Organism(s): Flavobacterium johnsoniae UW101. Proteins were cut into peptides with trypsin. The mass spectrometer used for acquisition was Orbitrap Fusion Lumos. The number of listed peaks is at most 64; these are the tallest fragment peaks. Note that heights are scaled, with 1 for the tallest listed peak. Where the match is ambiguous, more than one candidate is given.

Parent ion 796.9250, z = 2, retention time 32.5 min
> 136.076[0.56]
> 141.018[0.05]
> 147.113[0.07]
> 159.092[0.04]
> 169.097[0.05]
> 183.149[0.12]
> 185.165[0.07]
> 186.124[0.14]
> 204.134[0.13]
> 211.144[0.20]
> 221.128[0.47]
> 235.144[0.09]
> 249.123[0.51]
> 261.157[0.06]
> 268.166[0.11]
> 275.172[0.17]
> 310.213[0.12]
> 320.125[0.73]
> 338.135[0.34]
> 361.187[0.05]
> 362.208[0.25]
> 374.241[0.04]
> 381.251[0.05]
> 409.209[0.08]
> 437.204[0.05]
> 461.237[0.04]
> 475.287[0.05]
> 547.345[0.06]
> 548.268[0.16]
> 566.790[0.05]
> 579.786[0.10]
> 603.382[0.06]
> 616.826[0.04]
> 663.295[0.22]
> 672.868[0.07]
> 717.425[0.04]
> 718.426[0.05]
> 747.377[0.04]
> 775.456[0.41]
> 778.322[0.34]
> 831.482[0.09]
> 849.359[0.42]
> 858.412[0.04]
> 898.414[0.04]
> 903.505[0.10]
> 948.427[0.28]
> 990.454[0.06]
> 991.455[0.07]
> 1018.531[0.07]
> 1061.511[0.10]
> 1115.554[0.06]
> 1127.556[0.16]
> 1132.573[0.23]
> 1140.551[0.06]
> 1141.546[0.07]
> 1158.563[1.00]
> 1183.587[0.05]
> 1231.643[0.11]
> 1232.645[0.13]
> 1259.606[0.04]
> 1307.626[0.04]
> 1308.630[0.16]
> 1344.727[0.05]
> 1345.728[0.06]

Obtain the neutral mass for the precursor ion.
By the relation M = (m/z − 1.00728) × 2, M is 1591.835 Da.

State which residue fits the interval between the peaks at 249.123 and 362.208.
Gap of 113.085 observed, consistent with residue mass 113.084 for leucine or isoleucine (L/I).

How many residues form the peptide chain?
The peptide is 14 residues long.

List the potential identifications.
TFLVNDWNKTVAGK (confidence 99%)

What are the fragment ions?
{"y1": 147.113, "y2": 204.134, "y3": 275.172, "y4": 374.241, "y5": 475.287, "y6": 603.382, "y7": 717.425, "y8": 903.505, "y9": 1018.531, "y10": 1132.573, "y10^2": 566.790, "y11": 1231.643, "y12": 1344.727, "y12^2": 672.868, "b2": 249.123, "b3": 362.208, "y2-H2O": 186.124, "y10-NH3": 1115.554, "b7-H2O": 858.412, "a2": 221.128, "imm W": 159.092, "y11 iso1": 1232.645, "y12 iso1": 1345.728}

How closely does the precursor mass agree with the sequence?
Since the calculated m/z is 796.9252, the error works out to -0.2 ppm.

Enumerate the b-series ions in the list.
b2 and b3.

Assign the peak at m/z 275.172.
Ion: y3. m/z: 275.172. Corresponds to the last 3 residues (AGK), charge 1+.